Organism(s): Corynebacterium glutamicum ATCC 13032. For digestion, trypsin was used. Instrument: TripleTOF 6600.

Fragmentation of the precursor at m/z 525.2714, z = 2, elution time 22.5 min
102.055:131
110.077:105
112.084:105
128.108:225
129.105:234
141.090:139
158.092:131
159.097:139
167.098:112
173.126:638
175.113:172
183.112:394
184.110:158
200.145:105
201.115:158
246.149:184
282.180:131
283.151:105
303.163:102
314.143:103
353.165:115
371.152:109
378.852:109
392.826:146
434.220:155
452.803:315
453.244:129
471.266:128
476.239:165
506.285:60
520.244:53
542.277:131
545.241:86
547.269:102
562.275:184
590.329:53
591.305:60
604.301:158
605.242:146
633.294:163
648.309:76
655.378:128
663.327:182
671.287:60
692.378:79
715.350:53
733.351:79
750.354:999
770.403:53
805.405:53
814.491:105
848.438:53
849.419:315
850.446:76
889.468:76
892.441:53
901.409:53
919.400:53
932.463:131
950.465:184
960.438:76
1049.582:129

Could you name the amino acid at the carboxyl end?
R = arginine.

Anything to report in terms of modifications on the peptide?
No reportable modification.

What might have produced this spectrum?
VTVSTQMAGR (very high, 99%)

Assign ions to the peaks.
y4: 434.220
y5: 562.275
y6: 663.327
y7: 750.354
y8: 849.419
y9: 950.465
y1-NH3: 158.092
y5-NH3: 545.241
y9-H2O: 932.463
b2-H2O: 183.112
b3-H2O: 282.180
a2: 173.126

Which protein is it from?
Protein translocase subunit SecA 2 (secA2, Q8NQJ4), residues 478 to 487.

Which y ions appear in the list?
y4, y5, y6, y7, y8 and y9.

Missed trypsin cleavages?
Count: 0.

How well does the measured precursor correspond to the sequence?
Calc. m/z 525.2740, error -5.0 ppm.